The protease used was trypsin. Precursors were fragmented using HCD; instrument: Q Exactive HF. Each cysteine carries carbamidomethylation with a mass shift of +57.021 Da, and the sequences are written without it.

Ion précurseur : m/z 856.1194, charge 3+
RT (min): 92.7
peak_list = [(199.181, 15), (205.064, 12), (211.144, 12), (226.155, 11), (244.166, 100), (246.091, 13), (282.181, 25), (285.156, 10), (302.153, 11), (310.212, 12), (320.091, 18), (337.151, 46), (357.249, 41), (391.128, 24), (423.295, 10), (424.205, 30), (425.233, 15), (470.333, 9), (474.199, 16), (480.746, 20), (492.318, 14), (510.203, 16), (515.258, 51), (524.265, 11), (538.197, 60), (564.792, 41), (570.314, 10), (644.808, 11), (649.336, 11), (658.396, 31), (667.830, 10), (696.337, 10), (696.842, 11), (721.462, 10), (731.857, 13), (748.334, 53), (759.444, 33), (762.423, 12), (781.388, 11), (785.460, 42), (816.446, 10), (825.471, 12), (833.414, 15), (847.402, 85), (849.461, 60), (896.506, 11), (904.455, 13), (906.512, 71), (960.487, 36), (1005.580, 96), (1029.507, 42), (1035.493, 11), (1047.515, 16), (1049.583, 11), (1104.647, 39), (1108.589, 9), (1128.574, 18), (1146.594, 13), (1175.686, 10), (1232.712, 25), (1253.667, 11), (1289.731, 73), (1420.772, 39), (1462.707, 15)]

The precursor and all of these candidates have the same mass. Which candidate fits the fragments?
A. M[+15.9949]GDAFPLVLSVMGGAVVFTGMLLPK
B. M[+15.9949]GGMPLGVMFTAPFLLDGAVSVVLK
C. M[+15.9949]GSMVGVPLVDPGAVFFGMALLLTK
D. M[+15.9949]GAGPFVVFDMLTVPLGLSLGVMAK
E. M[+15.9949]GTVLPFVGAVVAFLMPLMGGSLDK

A = M[+15.9949]GDAFPLVLSVMGGAVVFTGMLLPK.

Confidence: firm
Fragment assignments: 205.06 [b_2], 211.14 [internal PL], 226.16 [y_2-H2O], 244.17 [y_2], 246.09 [internal MGG], 285.16 [internal GGAV], 302.15 [internal GML], 310.21 [internal PLV], 320.09 [b_3], 357.25 [y_3], 391.13 [b_4], 423.30 [internal PLVL], 470.33 [y_4], 474.20 [b_5-CH4SO], 510.20 [a_5], 538.20 [b_5], 658.40 [y_6], 748.33 [b_7], 759.44 [y_7], 847.40 [b_8], 906.51 [y_8], 960.49 [b_9], 1005.58 [y_9], 1029.51 [b_10-H2O], 1047.52 [b_10], 1104.65 [y_10], 1128.57 [b_11-H2O], 1146.59 [b_11], 1175.69 [y_11], 1232.71 [y_12], 1289.73 [y_13], 1420.77 [y_14], 1462.71 [b_15]